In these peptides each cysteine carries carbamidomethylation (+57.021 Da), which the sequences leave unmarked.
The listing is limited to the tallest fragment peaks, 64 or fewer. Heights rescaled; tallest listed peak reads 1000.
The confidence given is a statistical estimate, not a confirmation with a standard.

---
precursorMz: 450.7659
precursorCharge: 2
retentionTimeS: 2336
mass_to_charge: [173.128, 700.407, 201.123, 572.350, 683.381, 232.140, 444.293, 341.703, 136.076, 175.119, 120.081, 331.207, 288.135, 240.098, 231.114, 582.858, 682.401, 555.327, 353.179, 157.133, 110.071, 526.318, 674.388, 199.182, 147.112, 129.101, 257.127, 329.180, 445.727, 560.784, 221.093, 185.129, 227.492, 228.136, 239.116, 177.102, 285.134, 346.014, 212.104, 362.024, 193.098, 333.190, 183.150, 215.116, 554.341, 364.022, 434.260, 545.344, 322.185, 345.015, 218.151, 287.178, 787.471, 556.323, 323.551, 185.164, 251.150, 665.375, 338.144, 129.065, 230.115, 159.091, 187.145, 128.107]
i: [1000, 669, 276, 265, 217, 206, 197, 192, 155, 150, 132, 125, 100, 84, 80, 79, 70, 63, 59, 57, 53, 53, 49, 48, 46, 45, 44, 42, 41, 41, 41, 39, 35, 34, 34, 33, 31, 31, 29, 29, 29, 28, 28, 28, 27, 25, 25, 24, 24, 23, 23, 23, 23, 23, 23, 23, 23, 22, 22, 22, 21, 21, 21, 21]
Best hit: TVQRPTAK, 70%
Precursor neutral mass: 899.517 Da
Peaks accounted for: 147.112 -> y1; 218.151 -> y2; 572.350 -> y5; 700.407 -> y6; 201.123 -> b2; 329.180 -> b3; 683.381 -> b6; 129.101 -> y1-H2O; 554.341 -> y5-H2O; 555.327 -> y5-NH3; 682.401 -> y6-H2O; 341.703 -> y6-H2O++; 665.375 -> b6-H2O; 333.190 -> b6-H2O++; 173.128 -> a2

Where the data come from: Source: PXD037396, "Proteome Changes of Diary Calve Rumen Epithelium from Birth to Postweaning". The biological material was derived from Bos taurus. Experimental condition: strain: Holstein; material: rumen epithelium. Digestion: trypsin. The fragmentation method was HCD, and the measurements were made on Q Exactive HF.